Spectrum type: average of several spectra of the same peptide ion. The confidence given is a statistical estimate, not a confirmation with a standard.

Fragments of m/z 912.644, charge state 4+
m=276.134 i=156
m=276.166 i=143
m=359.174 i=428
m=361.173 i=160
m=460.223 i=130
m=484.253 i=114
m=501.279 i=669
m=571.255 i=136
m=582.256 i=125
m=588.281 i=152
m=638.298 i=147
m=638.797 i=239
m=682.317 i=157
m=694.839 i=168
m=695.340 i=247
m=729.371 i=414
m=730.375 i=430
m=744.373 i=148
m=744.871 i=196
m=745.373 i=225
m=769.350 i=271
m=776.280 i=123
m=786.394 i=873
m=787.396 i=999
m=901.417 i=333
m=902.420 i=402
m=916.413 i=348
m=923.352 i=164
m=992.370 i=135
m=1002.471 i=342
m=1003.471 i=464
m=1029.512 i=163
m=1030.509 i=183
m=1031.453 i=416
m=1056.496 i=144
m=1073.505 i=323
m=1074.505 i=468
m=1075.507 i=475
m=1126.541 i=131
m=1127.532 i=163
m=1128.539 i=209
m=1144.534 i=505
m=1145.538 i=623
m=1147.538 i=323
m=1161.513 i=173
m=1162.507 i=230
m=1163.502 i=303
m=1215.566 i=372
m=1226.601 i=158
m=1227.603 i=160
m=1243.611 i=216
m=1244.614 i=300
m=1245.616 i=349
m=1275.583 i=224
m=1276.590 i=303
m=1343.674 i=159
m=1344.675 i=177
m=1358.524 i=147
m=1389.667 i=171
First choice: HDTSDYGFSYGAGLQFN(deam)PMEN(deam)VALDFSYEQSR [strong]
Mods: deamidation on N17 and deamidation on N21; Monoisotopic mass: 3646.5471 Da; Share of listed intensity explained: 23%; Bonds covered: 9 of 31; Protein's organism: Escherichia coli; Residues whose order the peaks leave open: H1-G7, S9-G13, L14-V22, Y28-R32
Explained peaks:
ion	m/z
y5	682.317
y6	769.350
y7	916.413
y8	1031.453
y9	1144.534
y10	1215.566
y19²⁺	1145.538
b7	776.280
b8	923.352
b13	1358.524
y9-H2O	1126.541
y9-NH3	1127.532
b9-H2O	992.370
y9-NH3 M+1	1128.539

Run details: Taxonomy: Escherichia coli. Peptides were fragmented with HCD.